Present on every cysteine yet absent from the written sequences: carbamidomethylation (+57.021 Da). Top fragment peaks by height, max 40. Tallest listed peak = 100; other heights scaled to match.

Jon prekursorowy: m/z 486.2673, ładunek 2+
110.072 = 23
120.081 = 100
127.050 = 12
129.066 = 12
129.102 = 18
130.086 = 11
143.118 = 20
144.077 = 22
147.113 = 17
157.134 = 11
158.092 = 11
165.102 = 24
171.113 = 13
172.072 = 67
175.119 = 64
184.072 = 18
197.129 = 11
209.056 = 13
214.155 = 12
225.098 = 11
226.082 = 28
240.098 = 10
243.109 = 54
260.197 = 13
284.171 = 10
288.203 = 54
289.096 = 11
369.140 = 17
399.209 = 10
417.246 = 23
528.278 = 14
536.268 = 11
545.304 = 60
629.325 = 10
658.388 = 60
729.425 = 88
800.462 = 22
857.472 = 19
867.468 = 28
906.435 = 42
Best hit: NGAALQEIR (99%)
Precursor mass error: +0.5 ppm | Backbone bonds with an ion: 7 of 8 | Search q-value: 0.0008 | From protein: Pyruvate kinase (LOC118281561, A0A2H1V6Z8) | Protein positions: 252-260 | Organism: Spodoptera frugiperda | Order not fixed by the main ion series: N1-G2
Peak labels: y6 = 729.425, b2 = 172.072, y1 = 175.119, y4 = 545.304, y5 = 658.388, y2 = 288.203, b3 = 243.109, b3-NH3 = 226.082, y3 = 417.246, y7 = 800.462, a2 = 144.077, y4-NH3 = 528.278, int GA = 129.066, y1-NH3 = 158.092, b3-H2O = 225.098

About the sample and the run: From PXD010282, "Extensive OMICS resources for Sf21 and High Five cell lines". Species in the dataset: Spodoptera frugiperda and Trichoplusia ni. Sample details: strain: Sf21; material: cells; extract: tryptic peptides, high pH reversed-phase prefractionated; method: MaxQuant Andromeda peak list, HCD FTMS. Digestion protease: trypsin. Multiply charged fragments may be listed at their singly charged m/z, since the data were charge-deconvoluted.